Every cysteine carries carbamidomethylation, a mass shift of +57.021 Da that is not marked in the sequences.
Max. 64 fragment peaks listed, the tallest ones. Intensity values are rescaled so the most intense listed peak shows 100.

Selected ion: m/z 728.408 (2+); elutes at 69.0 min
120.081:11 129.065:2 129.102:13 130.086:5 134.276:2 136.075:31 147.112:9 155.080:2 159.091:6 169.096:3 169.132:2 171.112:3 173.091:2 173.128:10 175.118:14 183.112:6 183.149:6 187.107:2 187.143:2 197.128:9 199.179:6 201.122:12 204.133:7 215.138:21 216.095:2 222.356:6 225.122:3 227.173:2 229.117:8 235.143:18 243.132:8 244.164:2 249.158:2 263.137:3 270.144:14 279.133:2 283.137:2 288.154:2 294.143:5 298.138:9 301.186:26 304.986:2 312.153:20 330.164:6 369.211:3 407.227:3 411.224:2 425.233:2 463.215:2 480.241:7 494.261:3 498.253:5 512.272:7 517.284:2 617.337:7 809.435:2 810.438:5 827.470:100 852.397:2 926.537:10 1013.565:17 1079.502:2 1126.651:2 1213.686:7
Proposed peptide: EISLSVPIGGGASLR
Certainty: firm
Lower-ranked matches: nothing close
PTMs: none
Chemical formula: C63H110N18O21
Theoretical neutral mass: 1454.8093 Da
Explained intensity: 58%
Cleavages seen: 7 of 14
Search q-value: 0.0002
Peak assignments: 827.47 y9; 215.14 a2; 312.15 b3-H2O; 1013.57 y11; 175.12 y1; 270.14 int. SLS-H2O; 201.12 int. IS; 926.54 y10; 173.13 int. IS-CO; 197.13 int. VP; 243.13 b2; 617.34 y7; 1213.69 y13; 512.27 b5-H2O; 330.16 b3; 183.11 int. IS-H2O; 810.44 y9-NH3; 225.12 b2-H2O; 169.10 int. SV-H2O; 171.11 int. IG; 288.15 int. SLS; 129.07 int. GA; 187.11 int. SV; 425.23 b4-H2O; 1126.65 y12; 216.10 int. GAS; 169.13 int. VP-CO

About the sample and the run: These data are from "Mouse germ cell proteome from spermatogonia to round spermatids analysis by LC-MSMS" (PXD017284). Sample from Mus musculus. Recorded for this sample: material: male germ cells; fraction: fraction 4. Proteins were proteolysed with trypsin. The mass spectrometer used was Q Exactive HF, with HCD as the fragmentation method.